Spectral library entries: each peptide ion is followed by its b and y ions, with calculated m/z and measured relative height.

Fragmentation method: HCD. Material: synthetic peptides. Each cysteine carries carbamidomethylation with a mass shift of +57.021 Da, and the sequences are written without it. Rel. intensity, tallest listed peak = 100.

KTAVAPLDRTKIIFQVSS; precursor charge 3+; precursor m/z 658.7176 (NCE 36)
106.050 (30.9) (y1)
193.082 (100.0) (y2)
230.150 (25.7) (b2)
284.676 (4.3) (b6++)
292.150 (8.7) (y3)
301.187 (14.5) (b3)
341.218 (2.4) (b7++)
400.255 (18.1) (b4)
420.209 (7.1) (y4)
471.293 (41.4) (b5)
476.782 (3.5) (b9++)
527.306 (8.3) (b10++)
591.354 (14.3) (b11++)
647.362 (14.4) (y11++)
647.896 (28.6) (b12++)
681.429 (4.5) (b7)
703.904 (22.3) (y12++)
704.438 (29.9) (b13++)
752.430 (4.0) (y13++)
777.972 (12.6) (b14++)
787.949 (6.1) (y14++)
842.001 (18.1) (b15++)
923.525 (4.3) (y17++)
952.557 (6.2) (b9)
1053.605 (4.0) (b10)

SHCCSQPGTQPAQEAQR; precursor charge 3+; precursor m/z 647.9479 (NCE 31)
175.119 (2.3) (y1)
225.098 (8.6) (b2)
303.178 (1.7) (y2)
316.162 (0.4) (y5++)
316.599 (0.6) (b5++)
374.215 (4.9) (y3)
380.629 (1.9) (b6++)
385.129 (4.5) (b3)
400.206 (28.1) (y7++)
429.155 (1.3) (b7++)
457.666 (3.2) (b8++)
464.236 (0.4) (y8++)
503.257 (6.8) (y4)
508.190 (6.8) (b9++)
545.159 (5.3) (b4)
572.219 (1.4) (b10++)
591.797 (15.1) (y11++)
620.745 (0.6) (b11++)
631.316 (11.1) (y5)
632.192 (4.3) (b5)
702.353 (9.9) (y6)
760.250 (42.0) (b6)
799.406 (100.0) (y7)
914.324 (3.9) (b8)
927.464 (7.5) (y8)
1015.372 (4.1) (b9)
1028.512 (3.0) (y9)
1085.533 (2.8) (y10)
1143.431 (5.3) (b10)
1182.586 (3.1) (y11)

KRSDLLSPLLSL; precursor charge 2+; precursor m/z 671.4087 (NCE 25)
132.102 (1.3) (y1)
219.134 (16.0) (y2)
285.203 (0.6) (b2)
332.218 (6.6) (y3)
400.735 (1.1) (b7++)
449.261 (5.7) (b8++)
487.262 (2.9) (b4)
505.803 (38.1) (b9++)
542.355 (20.0) (y5)
562.345 (100.0) (b10++)
600.346 (1.6) (b5)
605.861 (60.8) (b11++)
629.387 (7.1) (y6)
713.430 (13.9) (b6)
742.471 (0.7) (y7)
800.462 (21.5) (b7)
855.555 (1.2) (y8)
897.515 (1.0) (b8)
1010.599 (23.0) (b9)
1123.683 (18.2) (b10)
1210.715 (1.5) (b11)
1213.715 (0.7) (y11)

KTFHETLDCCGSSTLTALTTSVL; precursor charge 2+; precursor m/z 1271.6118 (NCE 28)
514.277 (7.2) (b4)
520.298 (6.6) (y5)
633.382 (5.1) (y6)
643.320 (5.2) (b5)
744.367 (4.9) (b6)
812.840 (8.9) (b14++)
857.452 (12.4) (b7)
869.382 (17.4) (b15++)
919.906 (28.3) (b16++)
955.425 (79.3) (b17++)
972.479 (18.6) (b8)
1011.967 (100.0) (b18++)
1062.490 (74.8) (b19++)
1113.014 (23.1) (b20++)
1132.509 (6.5) (b9)
1156.530 (15.0) (b21++)
1206.064 (47.5) (b22++)

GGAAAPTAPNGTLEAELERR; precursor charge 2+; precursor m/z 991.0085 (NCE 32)
175.119 (40.8) (y1)
186.087 (14.6) (b3)
257.124 (52.3) (b4)
328.162 (29.5) (b5)
331.220 (20.2) (y2)
526.262 (10.6) (b7)
573.347 (9.8) (y4)
597.299 (16.8) (b8)
692.863 (42.4) (y12++)
728.381 (23.2) (y13++)
773.426 (22.6) (y6)
827.431 (100.0) (y15++)
862.950 (24.9) (y16++)
898.469 (10.3) (y17++)
962.498 (8.9) (y19++)
1384.718 (39.8) (y12)
1408.670 (7.4) (b16)
1653.855 (28.1) (y15)
1806.898 (14.8) (b19)

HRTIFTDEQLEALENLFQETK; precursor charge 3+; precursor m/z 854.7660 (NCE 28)
147.113 (5.3) (y1)
248.160 (12.6) (y2)
294.167 (3.3) (b2)
328.187 (1.4) (b5++)
377.203 (10.2) (y3)
436.225 (17.9) (b7++)
500.746 (14.7) (b8++)
505.262 (18.6) (y4)
508.299 (6.1) (b4)
561.295 (3.2) (y9++)
564.775 (100.0) (b9++)
621.317 (48.9) (b10++)
652.330 (26.9) (y5)
655.367 (7.4) (b5)
661.335 (1.5) (y11++)
685.839 (83.4) (b11++)
721.357 (82.9) (b12++)
756.415 (4.1) (b6)
765.414 (12.3) (y6)
777.899 (25.7) (b13++)
842.420 (20.6) (b14++)
846.428 (4.4) (y14++)
871.442 (11.3) (b7)
879.457 (35.7) (y7)
899.442 (11.7) (b15++)
955.984 (14.6) (b16++)
1000.485 (12.9) (b8)
1008.500 (44.4) (y8)
1029.518 (5.2) (b17++)
1093.547 (6.9) (b18++)
1121.584 (31.3) (y9)
1128.543 (15.7) (b9)
1158.069 (3.2) (b19++)
1192.621 (35.5) (y10)
1208.593 (2.2) (b20++)
1241.627 (6.8) (b10)
1321.663 (26.1) (y11)
1370.670 (5.2) (b11)
1434.747 (8.7) (y12)
1441.707 (4.2) (b12)

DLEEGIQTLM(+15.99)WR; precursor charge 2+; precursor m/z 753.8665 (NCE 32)
175.119 (100.0) (y1)
229.118 (87.6) (b2)
358.161 (20.5) (b3)
361.198 (23.2) (y2)
508.234 (19.3) (y3)
544.225 (12.0) (b5)
621.318 (18.5) (y4)
722.365 (34.8) (y5)
850.424 (50.3) (y6)

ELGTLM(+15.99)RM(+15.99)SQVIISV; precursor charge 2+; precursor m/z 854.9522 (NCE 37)
118.086 (17.6) (y1)
205.118 (100.0) (y2)
243.134 (43.2) (b2)
300.155 (9.4) (b3)
318.202 (16.2) (y3)
401.203 (12.0) (b4)
482.733 (8.0) (b8++)
514.287 (5.2) (b5)
526.249 (28.2) (b9++)
590.278 (54.9) (b10++)
639.813 (23.9) (b11++)
817.424 (7.1) (b7)
964.459 (9.8) (b8)
1051.491 (31.8) (b9)
1179.550 (35.2) (b10)
1278.618 (40.5) (b11)
1391.702 (9.7) (b12)